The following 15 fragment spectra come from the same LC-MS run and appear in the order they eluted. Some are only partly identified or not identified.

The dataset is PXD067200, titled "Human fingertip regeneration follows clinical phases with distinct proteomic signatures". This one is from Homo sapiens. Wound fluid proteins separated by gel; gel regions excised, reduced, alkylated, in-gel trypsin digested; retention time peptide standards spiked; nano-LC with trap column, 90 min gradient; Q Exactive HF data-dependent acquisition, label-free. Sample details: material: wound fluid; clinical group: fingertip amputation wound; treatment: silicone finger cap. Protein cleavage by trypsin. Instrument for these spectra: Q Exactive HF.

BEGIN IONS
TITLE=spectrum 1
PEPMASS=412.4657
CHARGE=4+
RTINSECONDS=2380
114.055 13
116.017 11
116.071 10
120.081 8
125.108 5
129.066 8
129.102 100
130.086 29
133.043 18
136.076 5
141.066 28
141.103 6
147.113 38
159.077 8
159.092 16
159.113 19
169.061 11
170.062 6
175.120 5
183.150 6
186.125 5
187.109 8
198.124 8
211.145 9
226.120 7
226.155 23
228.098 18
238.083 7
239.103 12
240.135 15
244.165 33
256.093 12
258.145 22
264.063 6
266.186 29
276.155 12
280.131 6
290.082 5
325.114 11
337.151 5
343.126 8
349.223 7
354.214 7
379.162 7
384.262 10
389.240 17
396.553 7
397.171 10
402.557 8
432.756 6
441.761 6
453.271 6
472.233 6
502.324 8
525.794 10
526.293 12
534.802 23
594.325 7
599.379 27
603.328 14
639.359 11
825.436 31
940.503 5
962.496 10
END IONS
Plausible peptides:
#1 (+26.02)-DNSVHWERPQKPK (very likely, 85%)
#2 other (long shot, 15%)
Marked peaks:
mz,ion
114.055,a1
129.102,y1-H2O
130.086,y1-NH3
147.113,y1
159.092,W immonium
226.155,y2-H2O
228.098,a2
238.083,b2-H2O
244.165,y2
256.093,b2
325.114,b3-H2O
343.126,b3
354.214,internal PQK
402.557,y9+++
432.756,y7-H2O++
441.761,y7++
472.233,internal WER
525.794,y8-H2O++
526.293,y8-NH3++
534.802,y8++
594.325,y9-H2O++
603.328,y9++

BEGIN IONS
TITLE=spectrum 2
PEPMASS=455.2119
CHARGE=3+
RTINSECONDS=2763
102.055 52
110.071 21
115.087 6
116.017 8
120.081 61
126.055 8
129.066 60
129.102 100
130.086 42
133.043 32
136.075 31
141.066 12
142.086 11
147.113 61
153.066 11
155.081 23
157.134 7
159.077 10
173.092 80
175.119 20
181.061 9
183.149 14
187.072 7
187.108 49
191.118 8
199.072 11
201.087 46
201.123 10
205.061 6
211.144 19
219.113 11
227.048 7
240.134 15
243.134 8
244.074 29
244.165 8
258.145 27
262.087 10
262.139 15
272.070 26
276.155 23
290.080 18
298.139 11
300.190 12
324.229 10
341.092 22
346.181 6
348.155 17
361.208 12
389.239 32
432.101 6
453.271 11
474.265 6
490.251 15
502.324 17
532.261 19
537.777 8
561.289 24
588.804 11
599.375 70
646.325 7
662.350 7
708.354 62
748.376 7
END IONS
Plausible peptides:
#1 EC(+57.02)C(+57.02)EK(+58.01)PLLEK (likely, 75%)
#2 other (long shot, 25%)
Marked peaks:
mz,ion
102.055,a1
129.102,y1-H2O
130.086,y1-NH3
133.043,C(cam) immonium
147.113,y1
258.145,y2-H2O
262.087,a2
272.070,b2-H2O
276.155,y2
290.080,b2
300.190,y5++
324.229,internal PLL
389.239,y3
432.101,b3-H2O
453.271,internal PLLE
502.324,y4
537.777,y8++
599.375,y5

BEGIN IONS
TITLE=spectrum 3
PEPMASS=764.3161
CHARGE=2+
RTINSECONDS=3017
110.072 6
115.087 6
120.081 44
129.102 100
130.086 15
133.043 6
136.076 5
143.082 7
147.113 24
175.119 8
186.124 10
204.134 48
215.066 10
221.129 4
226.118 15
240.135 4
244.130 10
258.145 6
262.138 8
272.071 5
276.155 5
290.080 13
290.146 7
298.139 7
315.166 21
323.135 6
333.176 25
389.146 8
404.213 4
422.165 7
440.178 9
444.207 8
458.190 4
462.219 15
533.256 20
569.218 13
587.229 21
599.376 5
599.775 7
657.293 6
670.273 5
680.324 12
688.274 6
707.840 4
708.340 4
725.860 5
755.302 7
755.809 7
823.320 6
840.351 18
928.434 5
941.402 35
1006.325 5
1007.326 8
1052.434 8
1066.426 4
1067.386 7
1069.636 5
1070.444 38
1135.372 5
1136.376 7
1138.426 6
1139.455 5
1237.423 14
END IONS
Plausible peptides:
#1 (+27.99)-ADDKETC(+57.02)FAEEGK (very likely, 90%)
Marked peaks:
mz,ion
120.081,F immonium
129.102,y1-H2O
130.086,y1-NH3
133.043,C(cam) immonium
147.113,y1
186.124,y2-H2O
204.134,y2
215.066,b2
240.135,internal KE-H2O
244.130,internal DK
258.145,internal KE
315.166,y3-H2O
333.176,y3
440.178,b4-H2O
444.207,y4-H2O
458.190,b4
462.219,y4
533.256,y5
569.218,b5-H2O
587.229,b5
599.775,y10++
657.293,y11++
670.273,b6-H2O
680.324,y6
688.274,b6
755.809,precursor-NH3++
823.320,y7-NH3
840.351,y7
941.402,y8
1052.434,y9-H2O
1070.444,y9

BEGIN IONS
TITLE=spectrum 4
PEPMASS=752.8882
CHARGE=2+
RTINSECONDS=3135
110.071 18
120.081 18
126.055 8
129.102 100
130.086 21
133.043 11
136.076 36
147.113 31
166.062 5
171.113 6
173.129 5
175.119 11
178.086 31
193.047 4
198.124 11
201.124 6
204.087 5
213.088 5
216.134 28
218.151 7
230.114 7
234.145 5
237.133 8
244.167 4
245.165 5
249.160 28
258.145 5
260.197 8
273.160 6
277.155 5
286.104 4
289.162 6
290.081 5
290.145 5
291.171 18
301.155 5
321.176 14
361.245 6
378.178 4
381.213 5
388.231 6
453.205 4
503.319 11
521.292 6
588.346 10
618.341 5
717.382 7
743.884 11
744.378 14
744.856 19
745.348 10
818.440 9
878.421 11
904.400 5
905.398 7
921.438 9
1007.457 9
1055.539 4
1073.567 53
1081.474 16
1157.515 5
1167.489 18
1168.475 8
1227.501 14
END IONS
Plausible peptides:
#1 ESSKPNMIDAATLK (very likely, 90%)
Marked peaks:
mz,ion
129.102,y1-H2O
130.086,y1-NH3
147.113,y1
260.197,y2
286.104,b3-H2O
361.245,y3
503.319,y5
618.341,y6
743.884,precursor-H2O++
744.378,precursor-NH3++
1073.567,y10

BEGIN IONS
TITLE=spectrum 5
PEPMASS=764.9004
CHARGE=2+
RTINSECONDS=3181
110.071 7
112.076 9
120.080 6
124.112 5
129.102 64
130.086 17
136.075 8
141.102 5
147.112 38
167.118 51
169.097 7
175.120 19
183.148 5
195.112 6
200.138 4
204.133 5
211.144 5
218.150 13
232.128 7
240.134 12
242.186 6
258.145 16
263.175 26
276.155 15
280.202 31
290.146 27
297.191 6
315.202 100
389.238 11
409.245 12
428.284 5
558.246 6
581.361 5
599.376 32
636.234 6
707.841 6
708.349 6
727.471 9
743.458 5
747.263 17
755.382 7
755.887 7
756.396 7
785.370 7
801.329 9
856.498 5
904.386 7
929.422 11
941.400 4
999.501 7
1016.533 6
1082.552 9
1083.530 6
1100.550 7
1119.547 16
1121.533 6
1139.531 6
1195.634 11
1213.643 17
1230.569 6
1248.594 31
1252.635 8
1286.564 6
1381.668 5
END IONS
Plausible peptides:
#1 LKE(-18.01)C(+57.02)C(+57.02)EKPLLEK (very likely, 85%)
#2 other (long shot, 15%)
Marked peaks:
mz,ion
129.102,y1-H2O
130.086,y1-NH3
147.112,y1
242.186,b2
258.145,y2-H2O
276.155,y2
389.238,y3
581.361,y5-H2O
599.376,y5
708.349,y11++
727.471,y6
755.887,precursor-H2O++
1016.533,y8

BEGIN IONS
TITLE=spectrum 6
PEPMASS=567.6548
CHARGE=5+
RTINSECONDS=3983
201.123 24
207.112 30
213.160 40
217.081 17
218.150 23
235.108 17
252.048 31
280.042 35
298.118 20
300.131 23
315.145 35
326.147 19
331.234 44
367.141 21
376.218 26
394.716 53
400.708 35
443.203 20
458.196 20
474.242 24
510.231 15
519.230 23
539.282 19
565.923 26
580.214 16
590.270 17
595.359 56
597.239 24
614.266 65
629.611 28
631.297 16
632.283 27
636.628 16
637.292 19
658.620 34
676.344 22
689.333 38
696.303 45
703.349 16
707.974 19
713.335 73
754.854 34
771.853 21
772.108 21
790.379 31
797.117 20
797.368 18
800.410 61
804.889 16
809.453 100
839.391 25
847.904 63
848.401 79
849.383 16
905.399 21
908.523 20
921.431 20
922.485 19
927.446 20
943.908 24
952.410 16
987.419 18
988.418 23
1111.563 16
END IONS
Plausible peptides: not identified

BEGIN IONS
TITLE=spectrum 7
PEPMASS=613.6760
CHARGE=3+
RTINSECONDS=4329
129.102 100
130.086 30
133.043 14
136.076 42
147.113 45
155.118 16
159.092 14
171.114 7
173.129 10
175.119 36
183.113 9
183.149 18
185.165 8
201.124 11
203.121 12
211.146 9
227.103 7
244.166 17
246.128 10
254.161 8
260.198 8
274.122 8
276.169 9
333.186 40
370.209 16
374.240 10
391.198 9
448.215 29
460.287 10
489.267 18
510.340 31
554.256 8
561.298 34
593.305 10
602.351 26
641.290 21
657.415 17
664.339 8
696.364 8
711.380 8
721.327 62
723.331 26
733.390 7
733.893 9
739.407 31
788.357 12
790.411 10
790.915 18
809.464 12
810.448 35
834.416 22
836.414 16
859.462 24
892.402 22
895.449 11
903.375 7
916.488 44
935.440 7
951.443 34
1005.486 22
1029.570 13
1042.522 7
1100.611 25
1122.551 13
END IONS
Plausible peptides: none found

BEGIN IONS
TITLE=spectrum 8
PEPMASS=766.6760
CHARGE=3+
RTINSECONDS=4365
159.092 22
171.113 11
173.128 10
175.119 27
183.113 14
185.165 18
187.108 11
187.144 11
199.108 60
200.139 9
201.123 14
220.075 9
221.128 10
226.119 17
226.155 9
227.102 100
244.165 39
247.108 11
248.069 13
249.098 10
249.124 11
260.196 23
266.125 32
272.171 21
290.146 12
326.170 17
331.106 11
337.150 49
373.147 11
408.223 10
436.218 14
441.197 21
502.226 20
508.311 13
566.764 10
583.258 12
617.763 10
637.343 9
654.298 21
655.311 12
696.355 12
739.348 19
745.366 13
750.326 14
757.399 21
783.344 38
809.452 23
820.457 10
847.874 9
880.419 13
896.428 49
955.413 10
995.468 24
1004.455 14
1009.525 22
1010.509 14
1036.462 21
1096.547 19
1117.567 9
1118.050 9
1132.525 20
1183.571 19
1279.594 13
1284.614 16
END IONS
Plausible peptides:
#1 PEVDVM(+15.99)C(+57.02)TAFHDNEETFLK (near certain, 99%)
Marked peaks:
mz,ion
199.108,a2
227.102,b2
260.196,y2
326.170,b3
441.197,b4
508.311,y4
566.764,y9++
955.413,b9-CH4SO
995.468,y8
1004.455,y17-CH4SO++
1036.462,y17++
1132.525,y9
1279.594,y10

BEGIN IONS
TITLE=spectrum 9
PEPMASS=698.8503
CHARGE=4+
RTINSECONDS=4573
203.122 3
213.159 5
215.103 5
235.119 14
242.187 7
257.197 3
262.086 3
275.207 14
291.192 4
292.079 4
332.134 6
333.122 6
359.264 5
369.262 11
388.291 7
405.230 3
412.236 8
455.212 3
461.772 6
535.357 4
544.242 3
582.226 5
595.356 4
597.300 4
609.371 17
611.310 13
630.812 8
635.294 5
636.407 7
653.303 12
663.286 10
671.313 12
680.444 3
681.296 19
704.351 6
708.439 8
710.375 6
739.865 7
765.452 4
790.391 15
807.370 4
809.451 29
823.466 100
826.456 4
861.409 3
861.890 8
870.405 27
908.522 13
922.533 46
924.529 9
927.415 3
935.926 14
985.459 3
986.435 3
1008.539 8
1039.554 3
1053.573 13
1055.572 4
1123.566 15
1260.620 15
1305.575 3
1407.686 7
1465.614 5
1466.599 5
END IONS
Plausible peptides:
#1 LVRPE(+14.02)VDVMC(+57.02)TAFHDNEETFLKK (likely, 80%)
#2 other (long shot, 20%)
Marked peaks:
mz,ion
213.159,b2
215.103,internal VD
242.187,internal LK
257.197,y2-H2O
262.086,internal C(+57.02)T
275.207,y2
292.079,internal MC(+57.02)
333.122,internal C(+57.02)TA
369.262,b3
388.291,y3
412.236,b7++
455.212,internal PE(+14.02)VD
461.772,b8++
535.357,y4
609.371,b5
630.812,y10++
636.407,y5
680.444,a6
704.351,y11++
708.439,b6
739.865,y12++
765.452,y6
790.391,y13++
823.466,b7
861.890,y14-NH3++
870.405,y14++
922.533,b8
927.415,y15-NH3++
935.926,y15++
985.459,y16++
1008.539,y8
1053.573,b9
1123.566,y9
1260.620,y10
1407.686,y11

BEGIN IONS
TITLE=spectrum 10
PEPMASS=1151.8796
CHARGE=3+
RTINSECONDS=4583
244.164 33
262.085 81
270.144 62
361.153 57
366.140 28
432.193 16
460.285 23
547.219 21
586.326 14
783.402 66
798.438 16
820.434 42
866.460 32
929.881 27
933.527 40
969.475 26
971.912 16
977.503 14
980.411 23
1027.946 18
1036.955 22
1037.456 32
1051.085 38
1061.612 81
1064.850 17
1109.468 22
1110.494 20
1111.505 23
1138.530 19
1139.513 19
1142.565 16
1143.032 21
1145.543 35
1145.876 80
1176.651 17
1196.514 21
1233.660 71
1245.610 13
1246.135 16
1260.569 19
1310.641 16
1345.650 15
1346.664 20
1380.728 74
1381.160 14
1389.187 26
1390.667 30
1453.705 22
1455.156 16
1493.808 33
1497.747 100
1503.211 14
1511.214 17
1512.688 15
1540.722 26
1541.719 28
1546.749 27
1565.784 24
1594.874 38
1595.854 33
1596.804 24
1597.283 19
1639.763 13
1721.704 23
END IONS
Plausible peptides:
#1 TC(+57.02)VADESAENC(+57.02)DK(+42.01)SLHTLFGDKLC(+57.02)TVATLR (likely, 75%)
#2 other (long shot, 25%)
Marked peaks:
mz,ion
262.085,b2
361.153,b3
432.193,b4
460.285,y4
547.219,b5
820.434,y7
866.460,y15++
933.527,y8
971.912,b17-H2O++
1037.456,b18++
1061.612,y9
1064.850,y28+++
1139.513,b20++
1145.876,precursor-H2O+++
1176.651,y10
1233.660,y11
1246.135,y21++
1310.641,y22++
1380.728,y12
1381.160,y24-NH3++
1493.808,y13
1503.211,y26-NH3++
1594.874,y14

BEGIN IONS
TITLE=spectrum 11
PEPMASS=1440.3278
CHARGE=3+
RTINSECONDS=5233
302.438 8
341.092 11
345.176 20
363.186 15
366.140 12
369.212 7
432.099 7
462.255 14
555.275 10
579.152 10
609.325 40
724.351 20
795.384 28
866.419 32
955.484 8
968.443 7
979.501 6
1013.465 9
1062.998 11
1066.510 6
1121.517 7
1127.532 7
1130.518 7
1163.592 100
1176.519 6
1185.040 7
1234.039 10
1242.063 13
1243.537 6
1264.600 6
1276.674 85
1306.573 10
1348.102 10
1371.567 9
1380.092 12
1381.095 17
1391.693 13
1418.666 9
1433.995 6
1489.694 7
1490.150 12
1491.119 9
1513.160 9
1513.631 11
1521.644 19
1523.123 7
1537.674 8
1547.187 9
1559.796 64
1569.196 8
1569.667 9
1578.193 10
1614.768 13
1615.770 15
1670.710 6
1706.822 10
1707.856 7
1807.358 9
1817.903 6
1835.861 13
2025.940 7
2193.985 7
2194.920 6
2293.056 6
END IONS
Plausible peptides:
#1 EC(+57.02)C(+57.02)EKPLLEK(+42.01)SHC(+57.02)IAEVENDEM(+15.99)PADLPSLAADFVESK (long shot, 25%)
#2 EC(+57.02)C(+57.02)EK(+42.01)PLLEKSHC(+57.02)IAEVENDEM(+15.99)PADLPSLAADFVESK (long shot, 5%)
#3 other (likely, 70%)
Positional isomers that this scan does not fully resolve.
Marked peaks, assuming the first:
mz,ion
345.176,y3-H2O
363.186,y3
369.212,internal PSLA
432.099,b3-H2O
462.255,y4
555.275,internal PSLAAD
579.152,b4
609.325,y5
724.351,y6
795.384,y7
866.419,y8
979.501,y9
1163.592,y11
1176.519,b19-NH3++
1185.040,b19++
1234.039,b20-NH3++
1276.674,y12
1371.567,b22-H2O++
1391.693,y13
1513.160,b25-H2O++
1513.631,b25-NH3++
1559.796,y15
1569.667,b26-H2O++
1670.710,b28++
1706.822,y16
1835.861,y17
2193.985,y20
2293.056,y21

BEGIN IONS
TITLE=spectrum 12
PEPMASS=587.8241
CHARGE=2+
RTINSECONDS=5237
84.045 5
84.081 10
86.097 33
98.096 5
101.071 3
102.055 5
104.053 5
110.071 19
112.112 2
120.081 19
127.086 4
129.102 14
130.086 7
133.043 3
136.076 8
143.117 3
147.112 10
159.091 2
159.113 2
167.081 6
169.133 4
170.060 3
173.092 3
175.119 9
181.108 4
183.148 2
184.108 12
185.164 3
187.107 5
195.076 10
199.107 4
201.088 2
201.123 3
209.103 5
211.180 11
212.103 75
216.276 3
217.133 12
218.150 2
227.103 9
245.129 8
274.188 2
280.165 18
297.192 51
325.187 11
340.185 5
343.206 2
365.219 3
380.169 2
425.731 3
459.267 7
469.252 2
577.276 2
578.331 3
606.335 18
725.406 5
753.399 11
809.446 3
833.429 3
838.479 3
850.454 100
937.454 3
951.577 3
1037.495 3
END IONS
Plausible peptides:
#1 (+26.02)-QGIPFFGQVR (very likely, 85%)
#2 other (long shot, 15%)
Marked peaks:
mz,ion
84.045,Q-NH3 immonium
86.097,L/I immonium
101.071,Q immonium
120.081,F immonium
127.086,a1
175.119,y1
184.108,a2
195.076,b2-NH3
212.103,b2
217.133,internal PF-CO
245.129,internal PF
274.188,y2
297.192,a3
325.187,b3
425.731,y7++
459.267,y4
577.276,internal PFFGQ
606.335,y5
753.399,y6
833.429,y7-NH3
850.454,y7

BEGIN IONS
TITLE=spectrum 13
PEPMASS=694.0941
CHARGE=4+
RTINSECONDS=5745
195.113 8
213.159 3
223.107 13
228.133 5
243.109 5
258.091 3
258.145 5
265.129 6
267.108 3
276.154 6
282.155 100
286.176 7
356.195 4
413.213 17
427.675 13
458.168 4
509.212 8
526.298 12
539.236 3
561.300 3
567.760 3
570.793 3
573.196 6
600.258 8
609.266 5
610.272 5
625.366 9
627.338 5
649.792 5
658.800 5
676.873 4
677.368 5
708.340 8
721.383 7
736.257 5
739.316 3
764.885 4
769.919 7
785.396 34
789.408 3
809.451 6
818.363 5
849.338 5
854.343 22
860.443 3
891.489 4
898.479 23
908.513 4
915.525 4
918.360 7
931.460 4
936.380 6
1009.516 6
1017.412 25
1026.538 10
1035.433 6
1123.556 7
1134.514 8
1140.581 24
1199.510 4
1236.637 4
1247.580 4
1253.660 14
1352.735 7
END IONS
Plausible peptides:
#1 LEDM(+15.99)EQ(+0.98)ALSPSVFKAIMEKLEMSK isolated at M+2 (long shot, 30%)
#2 LEDM(+15.99)EQALSPSVFKAIMEKLEMSK isolated at M+3 (long shot, 10%)
#3 LEDMEQALSPSVFKAIM(+15.99)EKLEMSK isolated at M+3 (long shot, 5%)
#4 other (toss-up, 55%)
Marked peaks, assuming the first:
mz,ion
1017.412,b9-NH3

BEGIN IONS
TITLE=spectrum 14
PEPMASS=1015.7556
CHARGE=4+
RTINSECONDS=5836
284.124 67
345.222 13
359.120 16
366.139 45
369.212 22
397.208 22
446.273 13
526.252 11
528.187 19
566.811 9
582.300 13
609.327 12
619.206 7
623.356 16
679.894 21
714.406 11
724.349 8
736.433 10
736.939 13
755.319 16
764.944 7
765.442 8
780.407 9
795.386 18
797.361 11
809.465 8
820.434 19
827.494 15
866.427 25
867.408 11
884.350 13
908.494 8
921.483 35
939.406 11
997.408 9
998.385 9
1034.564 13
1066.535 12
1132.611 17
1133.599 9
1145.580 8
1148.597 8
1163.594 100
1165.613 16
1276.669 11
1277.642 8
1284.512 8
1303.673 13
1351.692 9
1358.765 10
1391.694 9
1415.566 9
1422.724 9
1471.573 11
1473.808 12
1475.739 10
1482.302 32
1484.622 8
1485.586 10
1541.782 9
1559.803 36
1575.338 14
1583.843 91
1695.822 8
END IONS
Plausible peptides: unidentified

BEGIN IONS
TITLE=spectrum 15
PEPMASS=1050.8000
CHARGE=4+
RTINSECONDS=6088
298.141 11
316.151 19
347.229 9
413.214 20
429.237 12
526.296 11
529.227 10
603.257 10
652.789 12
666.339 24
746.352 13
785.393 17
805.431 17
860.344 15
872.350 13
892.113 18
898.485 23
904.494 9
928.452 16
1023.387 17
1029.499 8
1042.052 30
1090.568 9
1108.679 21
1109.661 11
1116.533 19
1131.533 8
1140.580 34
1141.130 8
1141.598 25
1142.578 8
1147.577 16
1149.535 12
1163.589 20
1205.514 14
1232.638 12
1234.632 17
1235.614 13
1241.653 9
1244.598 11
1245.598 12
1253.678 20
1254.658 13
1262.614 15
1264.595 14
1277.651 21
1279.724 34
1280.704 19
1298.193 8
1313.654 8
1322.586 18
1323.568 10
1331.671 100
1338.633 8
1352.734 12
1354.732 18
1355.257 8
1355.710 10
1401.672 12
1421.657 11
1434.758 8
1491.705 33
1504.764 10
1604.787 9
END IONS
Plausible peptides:
#1 DTVIKPLLVEPEGLEK(+42.01)ETTFNSLLC(+57.02)PSGGEVSEELSLK (long shot, 25%)
#2 DTVIK(+42.01)PLLVEPEGLEKETTFNSLLC(+57.02)PSGGEVSEELSLK (long shot, 10%)
#3 other (likely, 65%)
Positional isomers that this scan does not fully resolve.
Marked peaks, assuming the first:
mz,ion
298.141,b3-H2O
316.151,b3
347.229,y3
429.237,b4
666.339,y13++
746.352,y14++
805.431,y7
904.494,y8
1090.568,y10
1108.679,b10
1141.598,b20++
1147.577,y11
1234.632,y12
1313.654,y13-H2O
1331.671,y13
1355.257,b24++
1491.705,y14
1604.787,y15